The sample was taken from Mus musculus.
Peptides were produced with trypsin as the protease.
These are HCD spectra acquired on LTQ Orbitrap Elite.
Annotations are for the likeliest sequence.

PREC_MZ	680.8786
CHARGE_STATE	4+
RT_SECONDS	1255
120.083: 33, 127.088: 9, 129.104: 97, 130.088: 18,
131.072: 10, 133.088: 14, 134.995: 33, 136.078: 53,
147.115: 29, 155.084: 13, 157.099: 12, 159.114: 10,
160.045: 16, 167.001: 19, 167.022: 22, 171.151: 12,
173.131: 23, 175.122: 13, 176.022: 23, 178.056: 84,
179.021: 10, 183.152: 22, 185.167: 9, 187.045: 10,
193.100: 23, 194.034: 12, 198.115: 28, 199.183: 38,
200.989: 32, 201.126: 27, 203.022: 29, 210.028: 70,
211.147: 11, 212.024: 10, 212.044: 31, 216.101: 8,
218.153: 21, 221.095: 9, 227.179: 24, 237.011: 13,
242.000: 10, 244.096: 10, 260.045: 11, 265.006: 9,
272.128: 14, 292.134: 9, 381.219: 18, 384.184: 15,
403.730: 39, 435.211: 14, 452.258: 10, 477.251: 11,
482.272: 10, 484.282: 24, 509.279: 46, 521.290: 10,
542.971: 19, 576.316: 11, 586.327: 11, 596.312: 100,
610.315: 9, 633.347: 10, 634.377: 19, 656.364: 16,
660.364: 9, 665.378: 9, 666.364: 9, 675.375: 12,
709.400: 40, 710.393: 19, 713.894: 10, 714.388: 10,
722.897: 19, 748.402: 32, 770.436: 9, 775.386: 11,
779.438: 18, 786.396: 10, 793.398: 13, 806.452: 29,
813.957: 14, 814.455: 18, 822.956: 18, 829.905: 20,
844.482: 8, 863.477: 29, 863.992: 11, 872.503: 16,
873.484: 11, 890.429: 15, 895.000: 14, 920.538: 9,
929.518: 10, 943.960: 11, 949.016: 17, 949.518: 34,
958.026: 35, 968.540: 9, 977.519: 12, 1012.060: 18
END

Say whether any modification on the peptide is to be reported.
None.

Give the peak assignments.
y1 at 147.12; y2 at 218.15; y3 at 381.22; y4 at 452.26; y5 at 509.28; y6 at 596.31; y7 at 709.40; y8 at 806.45; y8++ at 403.73; y9 at 863.48; y10 at 977.52; b2 at 227.18; b12++ at 722.90; b12+++ at 482.27; b13++ at 779.44; b14++ at 822.96; b16++ at 929.52; b17++ at 958.03; y1-H2O at 129.10; y1-NH3 at 130.09; y2-NH3 at 201.13; b12-H2O++ at 713.89; b12-NH3++ at 714.39; b13-H2O++ at 770.44; b14-H2O++ at 813.96; b17-H2O++ at 949.02; b17-NH3++ at 949.52; a2 at 199.18; SGA internal at 216.10; GAY internal at 292.13; immonium F at 120.08; immonium Y at 136.08; b14-H2O++ M+1 at 814.46

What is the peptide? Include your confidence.
ILLNRYFKGDHSISVNGPLSGAYAK (prob. 90%)

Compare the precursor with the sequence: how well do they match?
The computed m/z is 680.8684; the error is therefore +14.9 ppm.